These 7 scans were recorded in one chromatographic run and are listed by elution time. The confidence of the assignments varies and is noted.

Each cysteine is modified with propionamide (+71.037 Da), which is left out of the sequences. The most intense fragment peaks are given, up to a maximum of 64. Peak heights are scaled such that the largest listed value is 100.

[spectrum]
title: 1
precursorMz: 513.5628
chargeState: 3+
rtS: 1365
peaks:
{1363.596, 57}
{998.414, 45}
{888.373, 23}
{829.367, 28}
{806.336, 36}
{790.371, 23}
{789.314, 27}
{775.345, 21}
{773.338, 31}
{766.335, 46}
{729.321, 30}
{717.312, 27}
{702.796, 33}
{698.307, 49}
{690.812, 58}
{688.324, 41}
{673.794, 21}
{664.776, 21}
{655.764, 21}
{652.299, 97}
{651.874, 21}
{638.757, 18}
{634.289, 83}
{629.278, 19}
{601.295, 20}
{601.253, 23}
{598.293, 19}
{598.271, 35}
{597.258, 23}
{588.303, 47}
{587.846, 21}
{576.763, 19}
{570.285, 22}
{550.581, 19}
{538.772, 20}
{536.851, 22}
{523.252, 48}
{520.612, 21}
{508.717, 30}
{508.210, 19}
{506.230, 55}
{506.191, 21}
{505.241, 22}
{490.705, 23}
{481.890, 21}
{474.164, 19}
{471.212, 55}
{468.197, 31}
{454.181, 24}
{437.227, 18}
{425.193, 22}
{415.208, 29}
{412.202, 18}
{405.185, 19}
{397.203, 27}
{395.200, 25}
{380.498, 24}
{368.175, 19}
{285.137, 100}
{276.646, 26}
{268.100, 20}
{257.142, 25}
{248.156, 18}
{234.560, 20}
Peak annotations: y5 = 652.30, y5-H2O = 634.29, y11^2+ = 690.81, y11-NH3 = 1363.60, internal FHW = 471.21, y4-NH3 = 506.23, b6-H2O = 698.31, y4 = 523.25, y5-CH4SO = 588.30, y6 = 766.34, b9-H2O = 998.41, y7-NH3 = 806.34, b7 = 773.34, internal HWSG = 468.20, b9^2+ = 508.72, y3 = 395.20, b4-H2O = 425.19, y4-H2O = 505.24, internal EQM[+15.9949]T = 506.19, b5 = 629.28, y2 = 248.16
Leading candidate: GTFHWSGNEQM[+15.9949]TK
Certainty: 99%
Protein's organism: Homo sapiens; Neutral mass: 1537.667 Da

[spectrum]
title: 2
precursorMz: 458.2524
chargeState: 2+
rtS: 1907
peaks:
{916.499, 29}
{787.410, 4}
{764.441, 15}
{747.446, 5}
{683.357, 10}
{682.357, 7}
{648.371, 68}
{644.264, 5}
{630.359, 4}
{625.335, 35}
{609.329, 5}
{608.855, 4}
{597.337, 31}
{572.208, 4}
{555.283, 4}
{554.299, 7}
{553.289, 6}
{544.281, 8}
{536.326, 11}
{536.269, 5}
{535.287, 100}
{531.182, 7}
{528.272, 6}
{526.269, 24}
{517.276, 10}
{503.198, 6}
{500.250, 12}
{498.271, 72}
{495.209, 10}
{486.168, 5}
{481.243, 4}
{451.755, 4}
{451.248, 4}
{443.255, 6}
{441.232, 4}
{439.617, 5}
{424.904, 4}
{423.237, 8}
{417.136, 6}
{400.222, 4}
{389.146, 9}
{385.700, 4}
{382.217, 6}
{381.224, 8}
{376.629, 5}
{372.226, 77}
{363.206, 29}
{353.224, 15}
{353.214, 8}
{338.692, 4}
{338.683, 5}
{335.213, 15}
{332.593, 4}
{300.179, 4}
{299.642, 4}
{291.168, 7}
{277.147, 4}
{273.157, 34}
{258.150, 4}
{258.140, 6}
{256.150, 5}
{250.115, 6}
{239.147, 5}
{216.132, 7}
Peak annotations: y4-H2O = 372.23, a4 = 498.27, b5 = 625.34, y3-H2O = 273.16, a5 = 597.34, b4 = 526.27, b6 = 682.36, y2-H2O = 216.13, y3 = 291.17
Leading candidate: EWLPVGSK
Certainty: 70%
Neutral mass: 914.490 Da

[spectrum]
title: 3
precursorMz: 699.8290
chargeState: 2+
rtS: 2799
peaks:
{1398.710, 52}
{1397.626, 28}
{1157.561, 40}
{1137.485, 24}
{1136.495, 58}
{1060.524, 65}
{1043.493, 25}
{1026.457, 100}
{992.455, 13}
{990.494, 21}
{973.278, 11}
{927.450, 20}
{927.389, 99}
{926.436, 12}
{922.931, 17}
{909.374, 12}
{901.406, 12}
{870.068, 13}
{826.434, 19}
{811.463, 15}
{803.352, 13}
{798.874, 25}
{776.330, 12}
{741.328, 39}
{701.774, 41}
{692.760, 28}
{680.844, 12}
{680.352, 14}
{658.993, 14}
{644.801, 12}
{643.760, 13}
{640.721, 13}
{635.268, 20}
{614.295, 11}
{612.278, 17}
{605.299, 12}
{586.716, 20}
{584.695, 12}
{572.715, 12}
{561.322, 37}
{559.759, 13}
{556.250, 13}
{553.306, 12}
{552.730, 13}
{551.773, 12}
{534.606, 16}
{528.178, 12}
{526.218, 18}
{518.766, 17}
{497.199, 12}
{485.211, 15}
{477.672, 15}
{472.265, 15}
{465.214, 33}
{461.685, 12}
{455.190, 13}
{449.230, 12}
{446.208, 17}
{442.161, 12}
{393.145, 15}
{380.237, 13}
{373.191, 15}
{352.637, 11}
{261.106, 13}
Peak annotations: y9 = 1026.46, y8 = 927.39, y10-H2O = 1136.50, y6 = 741.33, y4 = 465.21, y10-NH3 = 1137.49, y5 = 612.28, b3 = 373.19, y8-H2O^2+ = 455.19, y8-H2O = 909.37
Leading candidate: LMQVGEEFCGSK
Certainty: 90%
Protein's organism: Homo sapiens; Neutral mass: 1397.643 Da

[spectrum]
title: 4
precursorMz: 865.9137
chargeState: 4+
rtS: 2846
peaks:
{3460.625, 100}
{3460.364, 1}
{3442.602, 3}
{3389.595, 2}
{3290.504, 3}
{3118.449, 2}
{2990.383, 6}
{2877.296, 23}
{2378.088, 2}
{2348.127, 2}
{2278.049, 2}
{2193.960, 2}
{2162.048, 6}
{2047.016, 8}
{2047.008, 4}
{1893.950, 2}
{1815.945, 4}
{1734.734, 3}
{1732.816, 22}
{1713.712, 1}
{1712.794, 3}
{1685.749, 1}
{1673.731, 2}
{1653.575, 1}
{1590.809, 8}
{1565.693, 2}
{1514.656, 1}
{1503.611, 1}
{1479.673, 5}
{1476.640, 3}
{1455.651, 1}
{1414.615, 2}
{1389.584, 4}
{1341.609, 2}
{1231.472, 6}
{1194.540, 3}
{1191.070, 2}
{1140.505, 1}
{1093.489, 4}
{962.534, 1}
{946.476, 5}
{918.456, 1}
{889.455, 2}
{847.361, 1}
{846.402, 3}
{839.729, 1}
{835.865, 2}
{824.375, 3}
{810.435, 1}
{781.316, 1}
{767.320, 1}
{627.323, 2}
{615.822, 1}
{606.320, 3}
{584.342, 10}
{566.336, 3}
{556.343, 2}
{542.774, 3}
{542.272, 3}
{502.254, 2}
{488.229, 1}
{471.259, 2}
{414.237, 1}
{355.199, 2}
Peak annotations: precursor = 3460.63, y25 = 2877.30, b6 = 584.34, y14 = 1590.81, y18 = 2047.02, y19 = 2162.05, y26 = 2990.38, y8 = 946.48, y16 = 1815.95, y9^2+ isotope = 542.77, b6-H2O = 566.34, y9^2+ = 542.27, y29 = 3290.50, y30 = 3389.60, b20 = 2193.96, y21 = 2348.13, b22 = 2378.09, b5 = 471.26, y5 = 627.32, y7 = 889.46, b13 = 1414.62, a6 = 556.34, y27 = 3118.45, internal GDKL = 414.24, b8 = 810.44
Leading candidate: AVGDKLPECEADDGCPKPPEIAHGYVEHSVR
Certainty: 99%
Protein's organism: Homo sapiens; Neutral mass: 3459.626 Da

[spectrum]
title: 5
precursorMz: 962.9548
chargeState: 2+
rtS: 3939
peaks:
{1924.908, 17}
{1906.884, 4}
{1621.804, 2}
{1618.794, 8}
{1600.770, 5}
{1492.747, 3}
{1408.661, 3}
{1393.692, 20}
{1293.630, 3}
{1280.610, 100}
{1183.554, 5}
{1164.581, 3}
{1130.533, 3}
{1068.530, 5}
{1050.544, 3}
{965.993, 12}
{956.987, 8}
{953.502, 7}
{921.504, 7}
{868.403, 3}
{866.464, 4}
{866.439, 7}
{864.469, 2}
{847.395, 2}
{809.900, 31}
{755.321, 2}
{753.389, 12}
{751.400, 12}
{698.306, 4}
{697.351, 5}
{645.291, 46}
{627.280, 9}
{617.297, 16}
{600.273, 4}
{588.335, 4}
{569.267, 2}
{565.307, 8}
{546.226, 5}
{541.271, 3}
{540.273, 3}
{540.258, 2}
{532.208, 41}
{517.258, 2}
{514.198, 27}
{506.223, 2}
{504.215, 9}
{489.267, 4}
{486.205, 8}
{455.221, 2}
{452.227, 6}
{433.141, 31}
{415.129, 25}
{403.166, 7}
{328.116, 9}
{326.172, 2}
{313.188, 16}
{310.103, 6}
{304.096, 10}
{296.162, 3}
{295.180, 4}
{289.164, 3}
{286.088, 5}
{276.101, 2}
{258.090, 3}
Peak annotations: y11 = 1280.61, b5 = 645.29, b4 = 532.21, b3 = 433.14, b4-H2O = 514.20, b3-H2O = 415.13, y12 = 1393.69, a5 = 617.30, y6 = 753.39, b2 = 304.10, b5-H2O = 627.28, a4 = 504.22, y4 = 565.31, y8 = 953.50, internal CEV = 403.17, y3 = 452.23, b2-H2O = 286.09, y12^2+ = 697.35, y9 = 1068.53, y10 = 1183.55, y2 = 289.16, a2 = 276.10, y14 = 1621.80, internal LPD = 326.17
Leading candidate: ECEVLPDDTVSTLYNR
Certainty: 99%
Protein's organism: Homo sapiens; Neutral mass: 1923.895 Da

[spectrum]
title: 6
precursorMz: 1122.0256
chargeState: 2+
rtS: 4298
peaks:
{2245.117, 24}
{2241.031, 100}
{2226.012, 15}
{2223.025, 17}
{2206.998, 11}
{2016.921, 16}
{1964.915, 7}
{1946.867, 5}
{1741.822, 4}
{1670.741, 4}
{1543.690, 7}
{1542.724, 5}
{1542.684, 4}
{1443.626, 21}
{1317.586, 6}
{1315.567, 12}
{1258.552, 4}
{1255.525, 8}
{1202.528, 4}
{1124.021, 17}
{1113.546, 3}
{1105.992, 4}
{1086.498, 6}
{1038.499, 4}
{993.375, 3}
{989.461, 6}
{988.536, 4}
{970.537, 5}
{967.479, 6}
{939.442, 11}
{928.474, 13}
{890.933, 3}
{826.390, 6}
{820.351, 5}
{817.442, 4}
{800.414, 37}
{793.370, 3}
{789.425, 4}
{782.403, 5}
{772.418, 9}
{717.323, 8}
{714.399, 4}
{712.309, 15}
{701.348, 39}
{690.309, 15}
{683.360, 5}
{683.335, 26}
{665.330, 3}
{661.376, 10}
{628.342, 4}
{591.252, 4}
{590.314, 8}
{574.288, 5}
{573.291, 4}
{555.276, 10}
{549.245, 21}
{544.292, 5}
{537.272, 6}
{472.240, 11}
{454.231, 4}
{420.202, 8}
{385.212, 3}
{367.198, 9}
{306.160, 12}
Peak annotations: y6 = 690.31, y10 = 1255.53, b18-NH3 = 1964.92, b10-H2O = 970.54, b10 = 988.54, y8 = 993.38
Leading candidate: LAIQAYGASIVYCEPSDESR
Certainty: 60%
Alternative assignments: EAPPGEPGPRKGYSCPECAR [15%]
Neutral mass: 2242.037 Da

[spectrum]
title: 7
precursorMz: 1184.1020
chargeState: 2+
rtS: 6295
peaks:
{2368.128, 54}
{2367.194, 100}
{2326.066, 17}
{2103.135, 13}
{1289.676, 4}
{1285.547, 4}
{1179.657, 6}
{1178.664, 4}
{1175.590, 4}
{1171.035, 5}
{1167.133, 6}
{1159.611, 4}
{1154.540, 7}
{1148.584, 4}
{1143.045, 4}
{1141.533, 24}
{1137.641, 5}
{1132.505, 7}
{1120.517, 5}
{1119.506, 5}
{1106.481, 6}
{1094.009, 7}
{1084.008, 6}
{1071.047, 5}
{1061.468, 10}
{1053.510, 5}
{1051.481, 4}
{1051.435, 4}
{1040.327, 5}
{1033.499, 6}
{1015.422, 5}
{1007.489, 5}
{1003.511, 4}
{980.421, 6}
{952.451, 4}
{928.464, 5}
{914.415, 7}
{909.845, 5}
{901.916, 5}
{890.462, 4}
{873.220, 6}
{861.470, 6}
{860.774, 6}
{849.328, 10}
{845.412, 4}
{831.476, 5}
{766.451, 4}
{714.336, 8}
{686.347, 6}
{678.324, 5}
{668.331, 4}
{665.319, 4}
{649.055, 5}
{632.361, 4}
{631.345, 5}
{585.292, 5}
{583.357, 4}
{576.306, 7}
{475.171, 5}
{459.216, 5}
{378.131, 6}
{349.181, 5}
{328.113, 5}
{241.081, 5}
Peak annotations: precursor = 2367.19, b9 = 1061.47, b6 = 714.34, b8 = 914.42, y10 isotope = 1179.66, b5 = 585.29, y7 = 831.48, y11-NH3 = 1289.68, precursor-NH3^2+ = 1175.59, y10 = 1178.66
Leading candidate: VQEDLEAEFQSLFSLLEELK
Certainty: 90%
Protein's organism: Homo sapiens; Neutral mass: 2366.189 Da

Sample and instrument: This sample is of Homo sapiens origin. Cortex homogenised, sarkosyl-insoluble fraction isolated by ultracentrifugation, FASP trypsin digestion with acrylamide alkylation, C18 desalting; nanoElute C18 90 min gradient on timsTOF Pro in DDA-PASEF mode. Recorded for this sample: material: cerebral cortex; clinical group: Alzheimer disease; extract: sarkosyl-insoluble fraction. The protease used was trypsin. Instrument used: timsTOF Pro.